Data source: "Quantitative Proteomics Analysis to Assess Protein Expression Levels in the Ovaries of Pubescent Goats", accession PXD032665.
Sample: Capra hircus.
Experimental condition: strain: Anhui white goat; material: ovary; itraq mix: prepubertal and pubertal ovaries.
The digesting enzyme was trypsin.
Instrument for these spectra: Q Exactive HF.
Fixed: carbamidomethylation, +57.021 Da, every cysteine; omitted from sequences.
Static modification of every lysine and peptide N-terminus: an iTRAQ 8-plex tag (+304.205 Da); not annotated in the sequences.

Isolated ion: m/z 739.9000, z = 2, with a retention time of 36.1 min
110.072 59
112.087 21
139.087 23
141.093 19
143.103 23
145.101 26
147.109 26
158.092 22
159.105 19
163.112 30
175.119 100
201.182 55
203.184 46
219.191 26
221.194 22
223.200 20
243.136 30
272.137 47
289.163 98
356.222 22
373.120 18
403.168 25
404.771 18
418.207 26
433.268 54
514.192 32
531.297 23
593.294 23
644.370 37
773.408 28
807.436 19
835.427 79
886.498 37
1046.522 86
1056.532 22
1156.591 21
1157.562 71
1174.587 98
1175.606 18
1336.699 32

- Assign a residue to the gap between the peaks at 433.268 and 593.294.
  Between the peaks lies a gap of 160.026, matching cysteine (C) with carbamidomethylation, for which the residue mass is 160.031.

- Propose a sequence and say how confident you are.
  #1 QCIEIIENR 99%

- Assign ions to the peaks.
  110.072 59 ?
112.087 21 imm R-NH3
139.087 23 ?
141.093 19 ?
143.103 23 ?
145.101 26 ?
147.109 26 ?
158.092 22 y1-NH3+
159.105 19 ?
163.112 30 ?
175.119 100 y1+
201.182 55 ?
203.184 46 ?
219.191 26 ?
221.194 22 ?
223.200 20 ?
243.136 30 ?
272.137 47 y2-NH3+
289.163 98 y2+
356.222 22 ?
373.120 18 ?
403.168 25 ?
404.771 18 ?
418.207 26 y3+
433.268 54 b1+
514.192 32 ?
531.297 23 y4+
593.294 23 b2+
644.370 37 y5+
773.408 28 y6+
807.436 19 a4+
835.427 79 b4+
886.498 37 y7+
1046.522 86 y8+
1056.532 22 ?
1156.591 21 ?
1157.562 71 ?
1174.587 98 ?
1175.606 18 ?
1336.699 32 ?

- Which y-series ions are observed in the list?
  y1, y2, y3, y4, y5, y6, y7 and y8.

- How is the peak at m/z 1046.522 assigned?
  m/z 1046.522 is y8+: the last 8 residues (CIEIIENR), charge 1+.

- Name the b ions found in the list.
  b1, b2 and b4.

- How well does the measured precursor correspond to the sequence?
  The expected m/z is 739.9006, making the error -0.8 ppm.